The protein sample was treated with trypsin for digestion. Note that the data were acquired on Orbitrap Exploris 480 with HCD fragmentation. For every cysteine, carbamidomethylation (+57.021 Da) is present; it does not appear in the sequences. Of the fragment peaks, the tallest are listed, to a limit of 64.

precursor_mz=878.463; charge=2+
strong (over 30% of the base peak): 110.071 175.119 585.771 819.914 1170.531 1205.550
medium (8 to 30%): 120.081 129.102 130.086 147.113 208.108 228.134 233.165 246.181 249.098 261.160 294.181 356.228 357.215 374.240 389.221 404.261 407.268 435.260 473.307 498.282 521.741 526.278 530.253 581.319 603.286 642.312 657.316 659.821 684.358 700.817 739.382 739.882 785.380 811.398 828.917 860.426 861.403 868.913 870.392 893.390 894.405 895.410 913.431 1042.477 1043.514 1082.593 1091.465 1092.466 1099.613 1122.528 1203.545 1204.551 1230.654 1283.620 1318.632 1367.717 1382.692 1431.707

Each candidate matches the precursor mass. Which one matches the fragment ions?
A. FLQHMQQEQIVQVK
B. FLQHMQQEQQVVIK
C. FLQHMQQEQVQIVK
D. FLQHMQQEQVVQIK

A

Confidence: secure
Peaks accounted for:
* 110.071 = Imm-H
* 120.081 = Imm-F
* 129.102 = y1-H2O
* 130.086 = y1-NH3
* 147.113 = y1
* 228.134 = int. VQ
* 233.165 = a2
* 246.181 = y2
* 261.160 = b2
* 356.228 = y3-H2O
* 357.215 = y3-NH3
* 374.240 = y3
* 389.221 = b3
* 473.307 = y4
* 498.282 = a4
* 521.741 = b8 2+
* 526.278 = b4
* 585.771 = b9 2+
* 642.312 = b10 2+
* 657.316 = b5
* 684.358 = y11 2+
* 739.382 = y12-H2O 2+
* 739.882 = y12-NH3 2+
* 785.380 = b6
* 913.431 = b7
* 1042.477 = b8
* 1082.593 = y9-NH3
* 1099.613 = y9
* 1170.531 = b9
* 1230.654 = y10
* 1283.620 = b10
* 1367.717 = y11
* 1382.692 = b11